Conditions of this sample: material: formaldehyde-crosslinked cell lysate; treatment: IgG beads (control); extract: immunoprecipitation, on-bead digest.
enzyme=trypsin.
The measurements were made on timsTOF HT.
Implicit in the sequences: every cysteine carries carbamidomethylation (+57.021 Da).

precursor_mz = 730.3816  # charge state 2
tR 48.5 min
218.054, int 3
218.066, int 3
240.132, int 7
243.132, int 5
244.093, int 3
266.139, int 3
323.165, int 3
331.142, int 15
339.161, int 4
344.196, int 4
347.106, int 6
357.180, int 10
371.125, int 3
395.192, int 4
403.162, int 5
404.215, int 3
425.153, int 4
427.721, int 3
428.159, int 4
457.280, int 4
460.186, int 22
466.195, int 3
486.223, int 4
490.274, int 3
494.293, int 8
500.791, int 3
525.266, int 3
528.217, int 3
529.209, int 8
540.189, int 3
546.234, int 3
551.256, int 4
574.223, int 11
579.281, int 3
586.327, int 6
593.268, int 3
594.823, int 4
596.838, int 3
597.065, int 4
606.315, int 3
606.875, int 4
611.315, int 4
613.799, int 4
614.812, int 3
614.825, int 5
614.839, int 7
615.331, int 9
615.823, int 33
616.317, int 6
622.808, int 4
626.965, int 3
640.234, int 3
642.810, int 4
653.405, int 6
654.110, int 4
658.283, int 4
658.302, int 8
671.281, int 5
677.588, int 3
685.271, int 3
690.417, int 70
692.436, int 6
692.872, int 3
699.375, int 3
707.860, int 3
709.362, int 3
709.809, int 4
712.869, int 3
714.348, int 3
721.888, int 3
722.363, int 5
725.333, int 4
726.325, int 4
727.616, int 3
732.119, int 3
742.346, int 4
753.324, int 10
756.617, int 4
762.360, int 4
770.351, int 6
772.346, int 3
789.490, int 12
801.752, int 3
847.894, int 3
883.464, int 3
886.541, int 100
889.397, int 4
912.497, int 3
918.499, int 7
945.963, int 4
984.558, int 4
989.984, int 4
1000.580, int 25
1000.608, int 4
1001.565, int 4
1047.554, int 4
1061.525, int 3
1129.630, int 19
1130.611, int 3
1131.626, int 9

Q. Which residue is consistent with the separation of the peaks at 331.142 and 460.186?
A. Spacing 129.044 -> glutamate (E), residue mass 129.043.

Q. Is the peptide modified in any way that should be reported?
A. No modifications to list.

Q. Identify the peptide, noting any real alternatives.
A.
1. GCLENPVPVFISK: 99%

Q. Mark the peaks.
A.
y4: 494.293
y6 +PV: 690.417
y7 +V: 789.490
y8 +P: 886.541
y9 +N: 1000.580
y9++: 500.791
y10 +E: 1129.630
b3 +GCL: 331.142
b4 +E: 460.186
b5 +N: 574.223
b6 +P: 671.281
b7 +V: 770.351
y12-H2O++: 692.872
b7-NH3: 753.324
a5: 546.234
int LE: 243.132
int EN: 244.093
int PVF: 344.196
int CLE: 403.162
int PVFI: 457.280
int PVPVFI: 653.405

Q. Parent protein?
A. 50S ribosomal protein L30e (NEF87_001571, A0ABY6HRV4), residues 75 to 87.

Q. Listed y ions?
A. y4, y6, y7, y8, y9 and y10.